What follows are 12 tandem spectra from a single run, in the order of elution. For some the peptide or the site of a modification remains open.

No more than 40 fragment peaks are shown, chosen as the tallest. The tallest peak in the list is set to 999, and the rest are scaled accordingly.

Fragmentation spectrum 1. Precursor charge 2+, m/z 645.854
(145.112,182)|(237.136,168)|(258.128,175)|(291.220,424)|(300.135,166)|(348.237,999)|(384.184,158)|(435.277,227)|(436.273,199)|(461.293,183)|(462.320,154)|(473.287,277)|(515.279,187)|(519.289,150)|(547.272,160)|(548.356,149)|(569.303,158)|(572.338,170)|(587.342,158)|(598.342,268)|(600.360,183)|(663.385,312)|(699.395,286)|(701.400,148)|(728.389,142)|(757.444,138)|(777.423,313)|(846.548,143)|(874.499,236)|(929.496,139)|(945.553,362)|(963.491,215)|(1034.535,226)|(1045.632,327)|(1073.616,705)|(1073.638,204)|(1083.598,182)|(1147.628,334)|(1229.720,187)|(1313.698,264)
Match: none found

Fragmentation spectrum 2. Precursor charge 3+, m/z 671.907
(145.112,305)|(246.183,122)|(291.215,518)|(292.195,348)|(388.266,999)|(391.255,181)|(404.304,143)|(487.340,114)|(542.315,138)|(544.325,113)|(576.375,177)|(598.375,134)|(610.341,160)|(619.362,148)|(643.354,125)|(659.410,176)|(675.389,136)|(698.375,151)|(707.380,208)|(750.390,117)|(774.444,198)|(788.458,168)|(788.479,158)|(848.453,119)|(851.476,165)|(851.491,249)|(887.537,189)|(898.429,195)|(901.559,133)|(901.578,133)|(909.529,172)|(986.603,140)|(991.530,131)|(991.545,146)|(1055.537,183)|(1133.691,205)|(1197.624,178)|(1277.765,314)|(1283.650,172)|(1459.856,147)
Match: none found

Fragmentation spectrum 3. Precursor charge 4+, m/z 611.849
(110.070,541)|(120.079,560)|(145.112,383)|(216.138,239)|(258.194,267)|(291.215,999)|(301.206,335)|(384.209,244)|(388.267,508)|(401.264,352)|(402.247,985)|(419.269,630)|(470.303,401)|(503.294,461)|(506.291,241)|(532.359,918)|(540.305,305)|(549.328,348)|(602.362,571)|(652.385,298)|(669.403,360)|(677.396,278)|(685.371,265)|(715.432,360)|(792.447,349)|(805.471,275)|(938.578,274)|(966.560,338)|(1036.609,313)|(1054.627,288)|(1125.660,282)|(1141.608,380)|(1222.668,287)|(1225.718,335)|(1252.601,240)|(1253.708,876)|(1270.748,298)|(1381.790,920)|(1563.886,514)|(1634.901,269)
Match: (+144.10)-DK(+144.10)K(+144.10)YSAQQISAFILQK(+144.10) (90%)
Backbone bonds with an ion: 7 of 15; Protein match: Chaperone protein DnaK (dnaK, B5ENA3)
Assigned peaks:
(110.070,541) [unknown]|(120.079,560) [immonium F]|(145.112,383) [unknown]|(216.138,239) [unknown]|(258.194,267) [unknown]|(291.215,999) [y1]|(301.206,335) [unknown]|(384.209,244) [unknown]|(388.267,508) [unknown]|(401.264,352) [y2-H2O]|(402.247,985) [y2-NH3]|(419.269,630) [y2]|(470.303,401) [unknown]|(503.294,461) [unknown]|(506.291,241) [unknown]|(532.359,918) [y3]|(540.305,305) [unknown]|(549.328,348) [unknown]|(602.362,571) [unknown]|(652.385,298) [unknown]|(669.403,360) [unknown]|(677.396,278) [unknown]|(685.371,265) [unknown]|(715.432,360) [unknown]|(792.447,349) [unknown]|(805.471,275) [unknown]|(938.578,274) [unknown]|(966.560,338) [unknown]|(1036.609,313) [b5-H2O]|(1054.627,288) [b5]|(1125.660,282) [b6]|(1141.608,380) [unknown]|(1222.668,287) [unknown]|(1225.718,335) [a7]|(1252.601,240) [unknown]|(1253.708,876) [b7]|(1270.748,298) [unknown]|(1381.790,920) [b8]|(1563.886,514) [b10-H2O]|(1634.901,269) [b11-H2O]

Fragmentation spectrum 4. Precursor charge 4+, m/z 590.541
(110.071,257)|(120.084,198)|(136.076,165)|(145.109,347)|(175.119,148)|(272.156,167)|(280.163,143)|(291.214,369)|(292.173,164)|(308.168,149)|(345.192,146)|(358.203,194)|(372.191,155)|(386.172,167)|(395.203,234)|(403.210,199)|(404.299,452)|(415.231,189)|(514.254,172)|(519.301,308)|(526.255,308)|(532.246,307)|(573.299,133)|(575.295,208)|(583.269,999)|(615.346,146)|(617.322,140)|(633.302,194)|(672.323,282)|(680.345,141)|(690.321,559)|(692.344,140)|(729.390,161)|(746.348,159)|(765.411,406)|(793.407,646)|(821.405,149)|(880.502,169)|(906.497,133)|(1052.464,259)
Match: no confident match

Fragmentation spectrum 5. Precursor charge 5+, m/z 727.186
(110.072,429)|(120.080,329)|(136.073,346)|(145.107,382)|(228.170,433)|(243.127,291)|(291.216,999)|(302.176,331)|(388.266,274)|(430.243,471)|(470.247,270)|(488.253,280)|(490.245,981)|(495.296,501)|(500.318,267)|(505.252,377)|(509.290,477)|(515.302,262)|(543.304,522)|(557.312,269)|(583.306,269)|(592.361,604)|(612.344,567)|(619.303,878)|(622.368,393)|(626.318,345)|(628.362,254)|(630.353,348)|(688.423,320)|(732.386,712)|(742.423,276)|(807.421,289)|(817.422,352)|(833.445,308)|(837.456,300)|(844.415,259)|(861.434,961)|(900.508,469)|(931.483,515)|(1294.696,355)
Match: not identified

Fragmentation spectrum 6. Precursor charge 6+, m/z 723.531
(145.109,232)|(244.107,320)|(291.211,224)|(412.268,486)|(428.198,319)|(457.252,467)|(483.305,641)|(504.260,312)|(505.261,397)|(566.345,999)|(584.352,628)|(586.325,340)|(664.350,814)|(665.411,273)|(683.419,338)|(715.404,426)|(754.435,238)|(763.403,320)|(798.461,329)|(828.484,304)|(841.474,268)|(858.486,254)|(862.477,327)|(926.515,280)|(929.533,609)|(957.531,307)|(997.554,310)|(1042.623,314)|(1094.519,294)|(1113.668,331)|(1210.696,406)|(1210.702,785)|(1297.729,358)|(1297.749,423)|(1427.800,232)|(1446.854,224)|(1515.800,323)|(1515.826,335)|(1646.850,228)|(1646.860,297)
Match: unidentified

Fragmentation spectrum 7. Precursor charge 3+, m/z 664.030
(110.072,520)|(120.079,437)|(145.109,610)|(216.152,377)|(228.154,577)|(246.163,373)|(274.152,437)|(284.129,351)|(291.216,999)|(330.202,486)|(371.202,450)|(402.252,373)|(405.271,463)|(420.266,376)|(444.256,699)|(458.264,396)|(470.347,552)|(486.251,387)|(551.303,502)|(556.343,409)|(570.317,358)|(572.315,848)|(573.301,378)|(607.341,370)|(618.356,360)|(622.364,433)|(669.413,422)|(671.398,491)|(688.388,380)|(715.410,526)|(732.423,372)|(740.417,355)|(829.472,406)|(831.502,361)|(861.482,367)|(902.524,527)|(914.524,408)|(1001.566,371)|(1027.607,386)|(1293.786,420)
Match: unknown

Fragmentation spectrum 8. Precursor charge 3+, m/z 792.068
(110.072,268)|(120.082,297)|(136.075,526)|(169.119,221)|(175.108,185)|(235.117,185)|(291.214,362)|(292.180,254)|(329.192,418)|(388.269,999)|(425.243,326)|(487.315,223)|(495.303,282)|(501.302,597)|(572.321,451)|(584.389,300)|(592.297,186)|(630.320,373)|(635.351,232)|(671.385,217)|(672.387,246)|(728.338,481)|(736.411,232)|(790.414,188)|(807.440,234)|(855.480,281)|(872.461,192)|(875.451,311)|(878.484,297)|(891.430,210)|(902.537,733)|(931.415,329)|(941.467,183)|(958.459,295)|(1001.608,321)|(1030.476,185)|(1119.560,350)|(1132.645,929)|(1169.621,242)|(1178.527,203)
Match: unknown

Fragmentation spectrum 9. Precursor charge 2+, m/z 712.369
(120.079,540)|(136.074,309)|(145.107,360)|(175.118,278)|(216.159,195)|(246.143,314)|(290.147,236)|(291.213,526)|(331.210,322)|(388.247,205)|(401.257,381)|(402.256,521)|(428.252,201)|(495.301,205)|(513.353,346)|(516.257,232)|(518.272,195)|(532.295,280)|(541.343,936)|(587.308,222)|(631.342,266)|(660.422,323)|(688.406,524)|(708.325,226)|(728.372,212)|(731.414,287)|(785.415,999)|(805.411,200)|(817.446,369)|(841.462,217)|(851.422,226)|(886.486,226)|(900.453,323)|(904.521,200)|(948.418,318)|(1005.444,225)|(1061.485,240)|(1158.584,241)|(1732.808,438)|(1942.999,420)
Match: not identified

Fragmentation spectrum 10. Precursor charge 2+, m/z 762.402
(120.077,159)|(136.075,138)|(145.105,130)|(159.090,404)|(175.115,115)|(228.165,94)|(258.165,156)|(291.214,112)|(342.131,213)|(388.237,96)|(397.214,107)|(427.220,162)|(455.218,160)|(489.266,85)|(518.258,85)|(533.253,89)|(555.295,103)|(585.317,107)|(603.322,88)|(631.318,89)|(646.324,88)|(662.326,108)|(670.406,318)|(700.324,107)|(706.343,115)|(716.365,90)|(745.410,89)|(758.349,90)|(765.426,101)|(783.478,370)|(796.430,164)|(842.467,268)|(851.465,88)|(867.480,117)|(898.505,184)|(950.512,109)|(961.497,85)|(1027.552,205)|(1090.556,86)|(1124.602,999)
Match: (+42.01)-MPVRTTETFGAK(+144.10) (60%); alternatively something else (40%)
Assigned peaks:
(120.077,159) [unknown]|(136.075,138) [unknown]|(145.105,130) [unknown]|(159.090,404) [unknown]|(175.115,115) [unknown]|(228.165,94) [unknown]|(258.165,156) [unknown]|(291.214,112) [y1]|(342.131,213) [unknown]|(388.237,96) [unknown]|(397.214,107) [unknown]|(427.220,162) [unknown]|(455.218,160) [unknown]|(489.266,85) [unknown]|(518.258,85) [unknown]|(533.253,89) [unknown]|(555.295,103) [unknown]|(585.317,107) [unknown]|(603.322,88) [unknown]|(631.318,89) [unknown]|(646.324,88) [unknown]|(662.326,108) [unknown]|(670.406,318) [unknown]|(700.324,107) [unknown]|(706.343,115) [unknown]|(716.365,90) [unknown]|(745.410,89) [unknown]|(758.349,90) [unknown]|(765.426,101) [unknown]|(783.478,370) [unknown]|(796.430,164) [y6]|(842.467,268) [unknown]|(851.465,88) [unknown]|(867.480,117) [unknown]|(898.505,184) [unknown]|(950.512,109) [unknown]|(961.497,85) [unknown]|(1027.552,205) [unknown]|(1090.556,86) [unknown]|(1124.602,999) [unknown]

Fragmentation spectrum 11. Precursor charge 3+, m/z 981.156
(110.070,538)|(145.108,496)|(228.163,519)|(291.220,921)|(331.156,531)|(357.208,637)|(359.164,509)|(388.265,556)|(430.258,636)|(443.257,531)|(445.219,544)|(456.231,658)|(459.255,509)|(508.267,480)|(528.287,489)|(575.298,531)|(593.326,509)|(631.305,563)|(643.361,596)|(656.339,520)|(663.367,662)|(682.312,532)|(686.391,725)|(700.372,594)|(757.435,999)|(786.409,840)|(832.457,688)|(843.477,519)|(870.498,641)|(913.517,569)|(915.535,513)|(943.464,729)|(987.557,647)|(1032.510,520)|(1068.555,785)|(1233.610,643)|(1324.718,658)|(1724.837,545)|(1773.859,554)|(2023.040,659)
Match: no confident match

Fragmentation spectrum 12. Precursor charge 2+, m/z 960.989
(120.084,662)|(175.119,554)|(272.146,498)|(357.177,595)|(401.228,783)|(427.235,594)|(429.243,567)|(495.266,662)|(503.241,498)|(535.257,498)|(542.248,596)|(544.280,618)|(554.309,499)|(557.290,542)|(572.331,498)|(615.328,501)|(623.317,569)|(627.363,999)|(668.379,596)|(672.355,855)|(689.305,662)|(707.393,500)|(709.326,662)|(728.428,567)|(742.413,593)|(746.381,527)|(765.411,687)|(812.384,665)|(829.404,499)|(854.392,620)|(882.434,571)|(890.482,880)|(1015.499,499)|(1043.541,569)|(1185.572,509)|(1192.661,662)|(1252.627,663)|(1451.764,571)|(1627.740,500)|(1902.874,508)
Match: not identified

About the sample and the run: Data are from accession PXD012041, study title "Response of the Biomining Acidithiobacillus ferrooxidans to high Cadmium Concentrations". The sample is from Acidithiobacillus ferrooxidans ATCC 53993. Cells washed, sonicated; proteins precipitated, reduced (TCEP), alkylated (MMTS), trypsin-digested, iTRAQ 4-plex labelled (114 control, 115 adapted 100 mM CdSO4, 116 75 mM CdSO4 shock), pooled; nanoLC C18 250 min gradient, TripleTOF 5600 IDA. Experimental condition: strain: ATCC 53993; material: cells; itraq mix: control (114), adapted to 100 mM CdSO4 (115), 60 min shock in 75 mM CdSO4 (116). Digestion protease: trypsin. MS used: TripleTOF 5600.